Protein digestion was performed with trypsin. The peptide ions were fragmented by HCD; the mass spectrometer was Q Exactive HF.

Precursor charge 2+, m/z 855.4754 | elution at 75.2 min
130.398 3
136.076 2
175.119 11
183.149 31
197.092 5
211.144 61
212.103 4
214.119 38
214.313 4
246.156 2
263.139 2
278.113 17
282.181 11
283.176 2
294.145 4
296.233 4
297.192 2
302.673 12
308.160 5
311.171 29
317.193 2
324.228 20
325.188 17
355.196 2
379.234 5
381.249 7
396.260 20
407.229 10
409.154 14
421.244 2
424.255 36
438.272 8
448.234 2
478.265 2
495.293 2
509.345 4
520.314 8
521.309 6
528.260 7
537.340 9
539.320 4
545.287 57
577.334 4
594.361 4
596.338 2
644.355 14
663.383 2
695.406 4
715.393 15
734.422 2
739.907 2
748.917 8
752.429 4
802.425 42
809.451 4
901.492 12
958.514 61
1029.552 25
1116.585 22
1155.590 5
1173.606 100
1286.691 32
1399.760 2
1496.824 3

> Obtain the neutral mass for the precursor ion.
M = (m/z − 1.00728) × 2 = 1708.936 Da.

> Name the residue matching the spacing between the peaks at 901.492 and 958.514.
The separation is 57.022, consistent with glycine (G) at residue mass 57.021.

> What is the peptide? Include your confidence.
VNPLIGSAGVSAVPMAAR
ID confidence: almost certain, 99%
Alternatives: -

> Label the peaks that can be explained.
| m/z | ion |
|---|---|
| 175.12 | y1 |
| 183.15 | PL-28 internal |
| 197.09 | b2-17 |
| 211.14 | PL internal |
| 212.10 | NP internal |
| 214.12 | b2 |
| 246.16 | y2 |
| 283.18 | a3 |
| 294.15 | b3-17 |
| 311.17 | b3 |
| 317.19 | y3 |
| 324.23 | PLI internal |
| 325.19 | NPL internal |
| 355.20 | SAVP internal |
| 381.25 | PLIG internal |
| 396.26 | a4 |
| 407.23 | b4-17 |
| 424.26 | b4 |
| 438.27 | NPLI internal |
| 448.23 | y4 |
| 509.35 | a5 |
| 520.31 | b5-17 |
| 528.26 | y5-17 |
| 537.34 | b5 |
| 539.32 | PLIGSA internal |
| 545.29 | y5 |
| 577.33 | b6-17 |
| 594.36 | b6 |
| 644.36 | y6 |
| 663.38 | b7-18 |
| 715.39 | y7 |
| 734.42 | b8-18 |
| 739.91 | y16-18^2 |
| 748.92 | y16^2 |
| 752.43 | b8 |
| 802.43 | y8 |
| 809.45 | b9 |
| 901.49 | y9 |
| 958.51 | y10 |
| 1029.55 | y11 |
| 1116.59 | y12 |
| 1155.59 | y13-18 |
| 1173.61 | y13 |
| 1286.69 | y14 |
| 1496.82 | y16 |

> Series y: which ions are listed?
y1, y2, y3, y4, y5, y6, y7, y8, y9, y10, y11, y12, y13, y14 and y16.